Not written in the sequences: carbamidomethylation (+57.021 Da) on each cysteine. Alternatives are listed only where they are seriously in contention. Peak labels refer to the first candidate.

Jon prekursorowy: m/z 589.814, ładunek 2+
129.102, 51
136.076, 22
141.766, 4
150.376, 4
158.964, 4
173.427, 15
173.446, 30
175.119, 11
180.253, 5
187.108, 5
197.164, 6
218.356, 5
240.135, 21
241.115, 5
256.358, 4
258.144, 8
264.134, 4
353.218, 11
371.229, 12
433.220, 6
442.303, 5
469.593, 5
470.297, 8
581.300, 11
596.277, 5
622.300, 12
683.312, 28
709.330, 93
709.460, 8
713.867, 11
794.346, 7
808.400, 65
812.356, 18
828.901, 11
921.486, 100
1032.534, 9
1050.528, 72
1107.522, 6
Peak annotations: y1 +R = 175.119; y5 = 622.300; y6 +S = 709.330; y7 +V = 808.400; y8 +L = 921.486; y9 +E = 1050.528; b2 +KE = 258.144; b3 +L = 371.229; b4 +V = 470.297; b2-H2O = 240.135; b2-NH3 = 241.115; b3-H2O = 353.218; a4 = 442.303; p-NH3^2 = 581.300; internal-VS = 187.108
Proposed peptides:
1. KELVSCSSLR - 99%
Formula: C48H87N15O17S
Measured neutral mass: 1177.613 Da

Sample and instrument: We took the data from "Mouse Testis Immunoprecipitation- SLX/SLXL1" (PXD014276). In terms of species, the sample is from Mus musculus. Immunoprecipitation of SLX/SLXL1 from mouse testis lysate followed by mass spectrometry. Testes from wild type, Slx knockout, Slxl1 knockout and double knockout males were compared to identify interacting proteins. Sample conditions: material: testis lysate; treatment: SLX/SLXL1 antibody immunoprecipitation. Proteolysis was carried out with trypsin. Which fragmentation method? HCD.